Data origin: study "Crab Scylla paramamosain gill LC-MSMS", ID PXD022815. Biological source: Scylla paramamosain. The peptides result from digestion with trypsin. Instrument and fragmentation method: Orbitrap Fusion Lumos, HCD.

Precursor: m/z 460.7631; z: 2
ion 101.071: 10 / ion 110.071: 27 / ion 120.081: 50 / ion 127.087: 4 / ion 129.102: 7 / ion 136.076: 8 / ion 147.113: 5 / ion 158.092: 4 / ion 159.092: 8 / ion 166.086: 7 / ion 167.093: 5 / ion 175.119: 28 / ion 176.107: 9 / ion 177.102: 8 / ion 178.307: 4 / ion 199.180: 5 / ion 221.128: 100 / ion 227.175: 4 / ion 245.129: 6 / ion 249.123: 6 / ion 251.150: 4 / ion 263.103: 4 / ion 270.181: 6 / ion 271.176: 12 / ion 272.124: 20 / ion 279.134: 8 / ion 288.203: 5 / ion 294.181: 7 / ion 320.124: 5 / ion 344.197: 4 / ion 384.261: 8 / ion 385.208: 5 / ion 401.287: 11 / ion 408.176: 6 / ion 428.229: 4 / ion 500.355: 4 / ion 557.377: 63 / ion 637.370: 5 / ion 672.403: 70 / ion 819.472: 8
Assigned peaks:
m/z 175.119: y1
m/z 288.203: y2
m/z 401.287: y3
m/z 500.355: y4
m/z 557.377: y5
m/z 672.403: y6
m/z 819.472: y7
m/z 249.123: b2
m/z 158.092: y1-NH3
m/z 271.176: y2-NH3
m/z 384.261: y3-NH3
m/z 221.128: a2
m/z 199.180: internal LL-CO
m/z 227.175: internal LL
m/z 263.103: internal FD
m/z 270.181: internal GVL
m/z 272.124: internal DGV
m/z 320.124: internal FDG
m/z 385.208: internal DGVL
m/z 120.081: imm F
Peptide matches:
1. TFDGVLLR - 99%
Modified residues: none
Molecular formula: C42H69N11O12
Theoretical neutral mass: 919.5127 Da
Precursor error: -1.2 ppm
Explained intensity: 74%
Measured neutral mass: 919.512 Da